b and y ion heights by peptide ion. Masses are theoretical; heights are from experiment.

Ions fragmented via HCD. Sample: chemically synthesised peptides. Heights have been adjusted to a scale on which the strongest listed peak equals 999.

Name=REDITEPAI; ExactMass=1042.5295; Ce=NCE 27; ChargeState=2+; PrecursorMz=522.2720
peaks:
132.102 210 = y1
203.139 38 = y2
300.192 340 = y3
401.178 27 = b3
421.206 52 = b7++
514.262 42 = b4
615.310 66 = b5
744.352 999 = b6
912.442 317 = b8

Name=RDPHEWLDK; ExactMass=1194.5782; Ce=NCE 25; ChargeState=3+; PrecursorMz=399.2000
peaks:
147.113 131 = y1
253.627 74 = b4++
262.140 86 = y2
272.135 999 = b2
318.148 54 = b5++
369.188 27 = b3
375.224 37 = y3
411.188 60 = b6++
414.206 187 = y6++
462.732 727 = y7++
467.730 25 = b7++
506.247 44 = b4
525.244 91 = b8++
561.303 64 = y4
635.290 43 = b5
690.346 131 = y5
821.369 9 = b6
827.405 66 = y6

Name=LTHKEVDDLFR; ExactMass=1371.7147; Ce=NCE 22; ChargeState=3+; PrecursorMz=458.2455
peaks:
175.119 21 = y1
215.139 165 = b2
218.139 7 = y3++
275.653 10 = y4++
305.171 25 = b5++
322.187 110 = y2
333.166 13 = y5++
352.198 26 = b3
354.706 111 = b6++
382.701 13 = y6++
412.219 158 = b7++
435.271 122 = y3
469.733 108 = b8++
480.293 15 = b4
511.269 138 = y8++
526.275 35 = b9++
550.298 184 = y4
579.799 999 = y9++
599.809 6 = b10++
609.336 39 = b5
630.323 503 = y10++
665.325 162 = y5
708.404 14 = b6
764.394 29 = y6
823.431 12 = b7
893.436 50 = y7
938.458 12 = b8
1021.531 39 = y8

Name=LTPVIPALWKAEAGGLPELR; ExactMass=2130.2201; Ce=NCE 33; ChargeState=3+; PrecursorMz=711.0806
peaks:
175.119 42 = y1
215.139 145 = b2
257.653 18 = y4++
288.203 108 = y2
312.192 7 = b3
411.260 54 = b4
417.246 5 = y3
471.256 6 = y9++
514.298 170 = y4
524.344 14 = b5
570.822 51 = y11++
627.382 22 = y5
663.862 76 = y12++
684.404 51 = y6
720.404 65 = y13++
741.425 166 = y7
755.922 51 = y14++
804.449 999 = y15++
812.462 169 = y8
860.991 208 = y16++
910.525 38 = y17++
941.505 140 = y9
959.051 149 = y18++
1009.575 7 = y19++
1012.542 264 = y10
1140.637 119 = y11
1326.716 76 = y12
1439.801 14 = y13
1510.838 7 = y14
1607.890 48 = y15

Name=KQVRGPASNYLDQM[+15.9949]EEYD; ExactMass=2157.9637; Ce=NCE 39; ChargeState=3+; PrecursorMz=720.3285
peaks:
134.045 360 = y1
257.161 56 = b2
297.108 999 = y2
356.229 57 = b3
412.741 65 = b8++
469.762 599 = b9++
512.330 155 = b4
551.294 905 = b10++
607.836 455 = b11++
665.349 617 = b12++
729.378 310 = b13++
737.442 230 = b7
824.474 131 = b8
938.517 419 = b9
1101.580 209 = b10
1214.664 102 = b11
1329.691 223 = b12

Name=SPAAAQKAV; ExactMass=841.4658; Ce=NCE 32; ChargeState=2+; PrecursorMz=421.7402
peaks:
118.086 140 = y1
185.092 999 = b2
189.123 175 = y2
256.129 691 = b3
317.218 682 = y3
327.166 204 = b4
378.224 712 = y8++
398.203 138 = b5
445.277 167 = y4
516.314 353 = y5
526.262 76 = b6
587.351 670 = y6
658.388 715 = y7
725.394 40 = b8
755.441 48 = y8

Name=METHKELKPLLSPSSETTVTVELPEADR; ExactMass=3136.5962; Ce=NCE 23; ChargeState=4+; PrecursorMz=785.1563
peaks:
175.119 106 = y1
294.143 237 = y5++
587.278 999 = y5
670.679 50 = b18+++
700.362 305 = y6
704.387 69 = b12++
737.384 194 = b20+++
756.334 50 = b6
813.421 42 = b22+++
829.405 612 = y7
904.467 141 = b16++
909.442 52 = y17++
928.473 234 = y8
954.990 131 = b17++
965.984 37 = y18++
997.514 254 = b8
1005.514 146 = b18++
1029.521 409 = y9
1055.048 198 = b19++
1105.572 148 = b20++
1155.106 53 = b21++
1219.628 162 = b22++

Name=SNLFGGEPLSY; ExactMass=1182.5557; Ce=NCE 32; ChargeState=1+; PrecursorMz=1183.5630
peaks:
182.081 33 = y1
202.082 302 = b2
269.113 241 = y2
315.166 401 = b3
382.197 69 = y3
462.235 63 = b4
479.250 999 = y4
519.256 47 = b5
576.278 60 = b6
608.293 34 = y5
705.320 169 = b7
722.336 16 = y7
802.373 26 = b8
869.404 36 = y8
915.457 32 = b9

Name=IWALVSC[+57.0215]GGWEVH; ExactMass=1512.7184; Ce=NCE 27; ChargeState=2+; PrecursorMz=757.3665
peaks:
156.077 102 = y1
255.145 78 = y2
300.171 584 = b2
371.208 888 = b3
384.188 81 = y3
422.674 4 = y7++
466.190 6 = y8++
484.292 235 = b4
515.724 13 = y9++
570.267 43 = y4
572.266 16 = y10++
583.360 133 = b5
607.785 18 = y11++
627.289 50 = y5
670.392 19 = b6
684.310 159 = y6
700.824 68 = y12++
830.423 11 = b7
844.341 201 = y7
887.444 4 = b8
931.373 999 = y8
944.466 9 = b9
1030.441 576 = y9
1130.545 5 = b10
1143.525 292 = y10
1214.562 594 = y11
1259.588 10 = b11
1358.656 3 = b12
1400.642 22 = y12

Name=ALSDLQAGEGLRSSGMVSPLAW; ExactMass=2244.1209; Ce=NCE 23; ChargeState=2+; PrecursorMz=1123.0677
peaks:
185.128 38 = b2
205.097 53 = y1
272.160 11 = b3
276.134 174 = y2
387.187 119 = b4
389.218 26 = y3
486.271 999 = y4
500.271 96 = b5
573.303 544 = y5
628.330 123 = b6
672.372 42 = y6
699.367 145 = b7
721.865 31 = b15++
756.389 34 = b8
773.888 8 = y15++
787.386 56 = b16++
803.412 20 = y7
836.920 89 = b17++
860.433 25 = y8
880.436 164 = b18++
885.431 65 = b9
928.962 131 = b19++
929.978 80 = y18++
942.453 24 = b10
947.466 13 = y9
985.504 186 = b20++
1021.023 242 = b21++
1031.007 11 = y20++
1034.498 20 = y10
1055.537 38 = b11
1190.599 83 = y11
1211.638 97 = b12
1298.670 41 = b13
1303.683 22 = y12
1360.704 119 = y13
1385.702 66 = b14
1442.723 41 = b15
1489.747 58 = y14
1546.768 159 = y15
1573.764 98 = b16
1617.805 110 = y16
1672.832 355 = b17
1745.864 44 = y17
1759.864 433 = b18
1856.917 5 = b19
1970.001 12 = b20

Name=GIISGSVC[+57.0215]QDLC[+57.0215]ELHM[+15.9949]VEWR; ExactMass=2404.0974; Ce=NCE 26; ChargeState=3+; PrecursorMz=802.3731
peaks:
171.113 184 = b2
175.119 33 = y1
284.197 215 = b3
361.198 87 = y2
371.229 115 = b4
428.250 17 = b5
437.205 15 = y6++
490.241 45 = y3
493.747 8 = y7++
515.282 23 = b6
558.269 8 = y8++
589.309 29 = y4
614.351 21 = b7
638.284 25 = y9++
694.826 35 = y10++
736.345 49 = y5
752.340 55 = y11++
774.381 7 = b8
816.369 96 = y12++
873.404 64 = y6
896.384 483 = y13++
945.918 175 = y14++
958.439 15 = b17++
989.434 194 = y15++
1017.945 557 = y16++
1061.461 999 = y17++
1115.530 18 = y8
1118.003 233 = y18++
1275.561 25 = y9
1503.672 6 = y11

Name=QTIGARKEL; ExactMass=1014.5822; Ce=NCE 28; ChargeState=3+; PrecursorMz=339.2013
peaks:
132.102 601 = y1
273.174 193 = y4++
308.692 69 = y5++
337.203 999 = y6++
393.745 179 = y7++
442.751 118 = b8++
545.341 342 = y4
616.378 121 = y5
673.399 987 = y6

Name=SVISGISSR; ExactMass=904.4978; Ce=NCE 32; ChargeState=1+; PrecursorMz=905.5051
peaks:
175.119 999 = y1
187.108 369 = b2
262.151 181 = y2
300.192 368 = b3
444.245 455 = b5
557.329 344 = b6
606.321 304 = y6

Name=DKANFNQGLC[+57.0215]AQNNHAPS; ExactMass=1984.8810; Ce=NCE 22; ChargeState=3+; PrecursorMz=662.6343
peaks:
106.050 26 = y1
203.103 773 = y2
244.129 87 = b2
274.140 71 = y3
315.166 52 = b3
320.146 29 = y6++
345.664 49 = b6++
384.175 99 = y7++
409.693 143 = b7++
411.199 93 = y4
419.694 217 = y8++
429.209 142 = b4
438.204 477 = b8++
494.746 332 = b9++
499.709 686 = y9++
525.242 184 = y5
556.251 188 = y10++
574.761 300 = b10++
576.278 234 = b5
584.762 128 = y11++
610.280 200 = b11++
639.284 554 = y6
648.791 134 = y12++
674.309 186 = b12++
690.321 131 = b6
705.813 207 = y13++
731.331 54 = b13++
767.343 453 = y7
779.347 84 = y14++
788.352 51 = b14++
818.379 116 = b7
836.368 44 = y15++
838.380 736 = y8
856.882 135 = b15++
875.401 633 = b8
892.400 999 = b16++
988.485 397 = b9
998.411 932 = y9
1111.495 90 = y10
1148.515 84 = b10
1168.516 115 = y11
1219.552 61 = b11